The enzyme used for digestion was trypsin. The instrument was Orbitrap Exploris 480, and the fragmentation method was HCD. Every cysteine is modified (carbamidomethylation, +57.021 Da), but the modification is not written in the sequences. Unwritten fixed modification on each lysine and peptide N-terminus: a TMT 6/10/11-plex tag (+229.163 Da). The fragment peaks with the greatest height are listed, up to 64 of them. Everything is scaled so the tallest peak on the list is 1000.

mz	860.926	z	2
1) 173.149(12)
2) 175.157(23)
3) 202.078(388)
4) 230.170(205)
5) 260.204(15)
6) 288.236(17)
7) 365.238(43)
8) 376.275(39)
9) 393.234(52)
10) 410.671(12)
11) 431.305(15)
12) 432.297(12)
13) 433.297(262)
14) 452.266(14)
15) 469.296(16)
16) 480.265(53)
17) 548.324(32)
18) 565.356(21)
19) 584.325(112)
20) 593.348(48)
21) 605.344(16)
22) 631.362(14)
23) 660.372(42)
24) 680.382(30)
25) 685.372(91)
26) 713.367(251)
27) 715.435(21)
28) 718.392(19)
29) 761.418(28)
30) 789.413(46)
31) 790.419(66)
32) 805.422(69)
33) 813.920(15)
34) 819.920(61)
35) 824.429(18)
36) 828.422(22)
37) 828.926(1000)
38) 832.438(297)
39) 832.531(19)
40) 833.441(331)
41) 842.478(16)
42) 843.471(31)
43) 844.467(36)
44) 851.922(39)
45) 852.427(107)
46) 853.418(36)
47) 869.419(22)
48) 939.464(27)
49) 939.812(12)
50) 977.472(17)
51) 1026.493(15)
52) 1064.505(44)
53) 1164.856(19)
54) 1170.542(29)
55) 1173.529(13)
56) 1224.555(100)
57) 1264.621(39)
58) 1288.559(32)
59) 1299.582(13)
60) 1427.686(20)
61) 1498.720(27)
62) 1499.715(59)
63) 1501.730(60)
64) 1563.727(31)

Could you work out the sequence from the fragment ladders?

Precursor neutral mass is 1719.837 Da (m/z 860.926, charge state 2+).

y-ion series, C-terminus onward, starting at 19.018 (water plus a proton):
y1 376.275: +357.257 = K(+229.16)
y2 433.297: +57.022 = G
y3 548.324: +115.027 = a mass that would fit D
y? 869.419: +321.095 = residues left unassigned
Taking the last y ion from MH+ leaves 851.43 = residues left unassigned

From a start of one proton (1.007), the b ions read from the N-terminal end:
b1 393.234: +392.227 = Y with the terminal +229.16
b2 480.265: +87.031 = S
b3 593.348: +113.083 = L/I
b4 680.382: +87.034 = S
b6 852.427: +172.045 = a gap, perhaps D + G
b7 939.464: +87.037 = S
b8 1026.493: +87.029 = S
b9 1173.529: +147.036 = M(+15.99)
b10 1288.559: +115.030 = a mass that would fit D
(MH+ - H2O) less the final b ion: 414.28 = a gap, perhaps G + K(+229.16)

So far the sequence reads YSLS{172.045}SSM(ox){115.030}GK, with masses in place of the unread parts. Leu and Ile weigh the same, so both are written L.

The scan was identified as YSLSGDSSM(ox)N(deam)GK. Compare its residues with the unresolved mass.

The gap of 172.045 is GD, calculated 172.048.
The gap of 115.030 is N(deam), calculated 115.027.
The whole peptide comes to 1719.839 Da, against 1719.837 measured.

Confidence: 99%
Peaks accounted for:
prec-CH4SO++ 828.926
y_2 433.297
tag ion 230.170
b_6 852.427
y_10-NH3 1224.555
y_6-CH4SO 805.422
b_2 480.265
b_1 393.234
b_3 593.348
y_9-CH4SO 1064.505
a_1 365.238
y_11-CH4SO 1264.621
prec-H2O++ 851.922
y_1 376.275
y_3 548.324
b_10 1288.559
b_4 680.382
b_7 939.464
y_6 869.419
a_3 565.356
y_5-CH4SO 718.392
y_8-CH4SO 977.472
b_8 1026.493
y_4-CH4SO 631.362
a_2 452.266
b_9 1173.529